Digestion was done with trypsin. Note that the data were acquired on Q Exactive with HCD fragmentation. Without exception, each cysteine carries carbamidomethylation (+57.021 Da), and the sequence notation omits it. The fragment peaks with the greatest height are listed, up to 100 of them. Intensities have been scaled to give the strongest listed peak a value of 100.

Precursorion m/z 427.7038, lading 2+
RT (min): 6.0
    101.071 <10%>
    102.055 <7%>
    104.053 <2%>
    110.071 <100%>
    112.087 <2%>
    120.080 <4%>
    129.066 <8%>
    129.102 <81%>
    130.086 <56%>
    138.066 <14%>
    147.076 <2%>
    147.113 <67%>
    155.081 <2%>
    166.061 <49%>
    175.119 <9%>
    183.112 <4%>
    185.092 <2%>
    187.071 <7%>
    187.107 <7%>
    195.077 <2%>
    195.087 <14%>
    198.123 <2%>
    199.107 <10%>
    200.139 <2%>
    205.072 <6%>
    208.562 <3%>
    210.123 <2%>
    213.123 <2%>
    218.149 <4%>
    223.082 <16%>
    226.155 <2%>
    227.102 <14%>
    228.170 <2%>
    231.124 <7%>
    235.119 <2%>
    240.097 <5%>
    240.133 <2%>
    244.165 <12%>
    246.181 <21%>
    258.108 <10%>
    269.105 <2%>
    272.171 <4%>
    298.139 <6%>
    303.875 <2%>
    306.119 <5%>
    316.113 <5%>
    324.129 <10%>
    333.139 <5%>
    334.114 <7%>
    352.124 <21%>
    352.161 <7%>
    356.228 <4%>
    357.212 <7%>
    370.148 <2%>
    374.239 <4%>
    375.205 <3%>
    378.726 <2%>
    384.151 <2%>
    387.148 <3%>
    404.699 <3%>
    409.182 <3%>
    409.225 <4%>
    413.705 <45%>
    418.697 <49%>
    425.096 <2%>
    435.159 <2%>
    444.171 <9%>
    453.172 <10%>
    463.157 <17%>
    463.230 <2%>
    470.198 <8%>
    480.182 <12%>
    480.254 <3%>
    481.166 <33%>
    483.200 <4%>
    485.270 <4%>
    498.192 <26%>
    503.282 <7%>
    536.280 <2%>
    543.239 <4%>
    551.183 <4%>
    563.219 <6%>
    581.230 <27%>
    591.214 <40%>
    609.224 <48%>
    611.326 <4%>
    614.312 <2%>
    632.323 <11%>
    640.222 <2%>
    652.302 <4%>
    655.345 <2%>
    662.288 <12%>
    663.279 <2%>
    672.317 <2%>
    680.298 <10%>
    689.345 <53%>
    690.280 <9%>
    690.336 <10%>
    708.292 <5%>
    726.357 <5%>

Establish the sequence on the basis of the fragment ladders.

With a charge of 2+, the precursor at m/z 427.7038 amounts to 853.393 Da as a neutral molecule.

y ladder as read from the C-terminus, with water plus a proton (19.018) as the base:
y1 147.113: +128.095 = K
y2 246.181: +99.068 = V
y3 374.239: +128.058 = Q
y4 503.282: +129.043 = E
y5 632.323: +129.041 = E
y6 689.345: +57.022 = G
Mass difference, last y ion to MH+: 165.06 = H with the terminal +27.99

b series, read from the N-terminus, starting from a proton (1.007):
b1 166.061: +165.054 = H with the terminal +27.99
b2 223.082: +57.021 = G
b3 352.124: +129.042 = E
b4 481.166: +129.042 = E
b5 609.224: +128.058 = Q
b6 708.292: +99.068 = V
The whole peptide (MH+ - H2O) lies 128.10 above the last b ion, matching K

Matched to (+27.99)-HGEEQVK, 853.393 Da calc.

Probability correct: 90%
Identified fragments:
* 101.071 = Imm-Q
* 102.055 = Imm-E
* 110.071 = Imm-H
* 129.102 = y1-H2O
* 130.086 = y1-NH3
* 138.066 = a1
* 147.113 = y1
* 166.061 = b1
* 187.071 = int. GE
* 195.087 = a2
* 205.072 = b2-H2O
* 223.082 = b2
* 228.170 = y2-H2O
* 240.097 = int. EQ-H2O
* 246.181 = y2
* 258.108 = int. EQ
* 316.113 = int. GEE
* 324.129 = a3
* 334.114 = b3-H2O
* 352.124 = b3
* 356.228 = y3-H2O
* 357.212 = y3-NH3
* 374.239 = y3
* 387.148 = int. EEQ
* 418.697 = precursor-H2O 2+
* 444.171 = int. GEEQ
* 453.172 = a4
* 463.157 = b4-H2O
* 481.166 = b4
* 485.270 = y4-H2O
* 503.282 = y4
* 581.230 = a5
* 591.214 = b5-H2O
* 609.224 = b5
* 614.312 = y5-H2O
* 632.323 = y5
* 672.317 = y6-NH3
* 680.298 = a6
* 689.345 = y6
* 690.280 = b6-H2O
* 708.292 = b6